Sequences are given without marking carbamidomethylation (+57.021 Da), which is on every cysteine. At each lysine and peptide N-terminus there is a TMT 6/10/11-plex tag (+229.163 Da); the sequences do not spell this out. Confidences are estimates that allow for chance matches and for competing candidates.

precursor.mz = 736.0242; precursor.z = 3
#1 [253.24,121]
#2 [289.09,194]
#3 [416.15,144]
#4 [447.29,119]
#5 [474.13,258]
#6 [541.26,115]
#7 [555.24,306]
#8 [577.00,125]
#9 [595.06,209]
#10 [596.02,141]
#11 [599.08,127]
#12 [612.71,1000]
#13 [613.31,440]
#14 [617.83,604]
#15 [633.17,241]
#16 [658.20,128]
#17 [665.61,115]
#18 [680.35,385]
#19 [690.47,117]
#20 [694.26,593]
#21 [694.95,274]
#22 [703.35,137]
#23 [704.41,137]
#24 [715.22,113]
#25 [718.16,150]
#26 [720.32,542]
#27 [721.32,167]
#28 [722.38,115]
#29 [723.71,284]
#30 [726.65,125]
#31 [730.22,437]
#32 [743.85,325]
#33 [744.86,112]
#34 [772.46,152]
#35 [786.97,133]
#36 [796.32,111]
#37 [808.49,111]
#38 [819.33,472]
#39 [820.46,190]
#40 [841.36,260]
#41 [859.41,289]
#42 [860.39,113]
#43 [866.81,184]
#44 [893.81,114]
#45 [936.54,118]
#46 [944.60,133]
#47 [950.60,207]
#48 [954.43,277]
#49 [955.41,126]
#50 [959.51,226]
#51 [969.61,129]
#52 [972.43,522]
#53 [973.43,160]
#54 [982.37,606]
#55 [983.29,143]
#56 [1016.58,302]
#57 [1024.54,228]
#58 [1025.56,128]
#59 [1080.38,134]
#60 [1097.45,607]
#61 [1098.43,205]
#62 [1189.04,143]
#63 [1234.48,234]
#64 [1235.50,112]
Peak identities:
| m/z | ion |
|---|---|
| 289.09 | y2 |
| 474.13 | b2 |
| 555.24 | b9²⁺ |
| 612.71 | b10²⁺ |
| 617.83 | y10²⁺ |
| 633.17 | y5 |
| 658.20 | b4 |
| 694.26 | b11²⁺ |
| 715.22 | b5 |
| 720.32 | y6 |
| 721.32 | y6 isotope |
| 730.22 | precursor-H2O³⁺ |
| 743.85 | b12²⁺ |
| 772.46 | b6 |
| 819.33 | y7 |
| 820.46 | y7 isotope |
| 841.36 | b7-H2O |
| 859.41 | b7 |
| 860.39 | b7 isotope |
| 866.81 | y16²⁺ |
| 950.60 | b16-H2O²⁺ |
| 954.43 | b8-H2O |
| 955.41 | b8-H2O isotope |
| 959.51 | b16²⁺ |
| 972.43 | b8 |
| 973.43 | b8 isotope |
| 982.37 | y8 |
| 983.29 | y8 isotope |
| 1016.58 | b17²⁺ |
| 1080.38 | y9-NH3 |
| 1097.45 | y9 |
| 1098.43 | y9 isotope |
| 1234.48 | y10 |
| 1235.50 | y10 isotope |
Peptide: EDLAGGSLHDYVSNTENR
Match confidence: 0.99
Other candidates: nothing close
Modified residues: only the fixed ones
Precursor mass error: +0.3 ppm
Protein match: GTPase IMAP family member 1 (GIMAP1, Q8WWP7)
Residues the ladder does not order: E1-D2, L3-A4, N14-E16

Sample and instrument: The sample originates from Homo sapiens. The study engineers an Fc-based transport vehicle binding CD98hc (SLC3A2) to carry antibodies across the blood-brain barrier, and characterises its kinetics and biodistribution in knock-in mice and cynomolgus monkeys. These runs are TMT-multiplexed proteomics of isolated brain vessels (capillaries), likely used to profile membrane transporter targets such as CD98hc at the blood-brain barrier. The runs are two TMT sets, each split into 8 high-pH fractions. Digestion protease: trypsin. These are CID spectra acquired on Orbitrap Fusion. MS2 resolution: low (0.5 m/z tolerance).